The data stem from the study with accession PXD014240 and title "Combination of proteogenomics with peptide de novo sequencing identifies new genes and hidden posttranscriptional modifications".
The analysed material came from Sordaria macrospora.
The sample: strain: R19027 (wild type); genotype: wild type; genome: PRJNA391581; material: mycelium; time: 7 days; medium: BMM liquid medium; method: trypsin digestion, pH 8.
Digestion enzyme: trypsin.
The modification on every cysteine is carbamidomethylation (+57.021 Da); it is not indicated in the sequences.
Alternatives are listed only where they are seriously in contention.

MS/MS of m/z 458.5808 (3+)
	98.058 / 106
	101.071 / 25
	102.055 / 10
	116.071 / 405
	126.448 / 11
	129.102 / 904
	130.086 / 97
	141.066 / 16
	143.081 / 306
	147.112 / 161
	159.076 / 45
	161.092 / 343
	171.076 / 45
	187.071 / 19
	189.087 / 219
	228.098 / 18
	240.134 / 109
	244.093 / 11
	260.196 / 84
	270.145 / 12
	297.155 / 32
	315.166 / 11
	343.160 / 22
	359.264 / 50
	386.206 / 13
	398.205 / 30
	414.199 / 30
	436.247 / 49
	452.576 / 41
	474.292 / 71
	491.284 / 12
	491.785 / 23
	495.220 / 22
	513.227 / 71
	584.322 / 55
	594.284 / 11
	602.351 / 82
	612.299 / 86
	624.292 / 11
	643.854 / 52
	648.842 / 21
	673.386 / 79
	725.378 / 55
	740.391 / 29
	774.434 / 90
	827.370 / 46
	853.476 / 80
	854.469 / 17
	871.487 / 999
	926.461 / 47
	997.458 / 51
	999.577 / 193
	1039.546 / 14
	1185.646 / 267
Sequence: STGEKPTAQDVIK
Confidence: 99%
Molecular formula: C58H100N16O22 | Theoretical neutral mass: 1372.7198 Da | Error: +0.6 ppm | Bond coverage: 11 of 12 | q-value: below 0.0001 | Taxon: Sordaria macrospora | Neutral mass: 1372.721 Da | Order not shown by the fragments: G3-E4
Peak identities: 101.071 -> imm Q, 102.055 -> imm E, 129.102 -> y1-H2O, 130.086 -> y1-NH3, 141.066 -> internal TG-H2O, 147.112 -> y1, 159.076 -> internal TG, 161.092 -> a2, 171.076 -> b2-H2O, 187.071 -> internal GE, 189.087 -> b2, 228.098 -> b3-H2O, 244.093 -> internal QD, 260.196 -> y2, 270.145 -> internal PTA, 297.155 -> internal GEK-H2O, 315.166 -> internal GEK, 343.160 -> internal QDV, 359.264 -> y3, 398.205 -> internal PTAQ, 414.199 -> internal AQDV, 436.247 -> y8^2, 452.576 -> precursor-H2O^3, 474.292 -> y4, 491.284 -> y9-H2O^2, 491.785 -> y9-NH3^2, 513.227 -> internal PTAQD, 584.322 -> y11-H2O^2, 602.351 -> y5, 612.299 -> internal PTAQDV, 643.854 -> y12^2, 673.386 -> y6, 774.434 -> y7, 853.476 -> y8-H2O, 871.487 -> y8, 997.458 -> b10-H2O, 999.577 -> y9, 1185.646 -> y11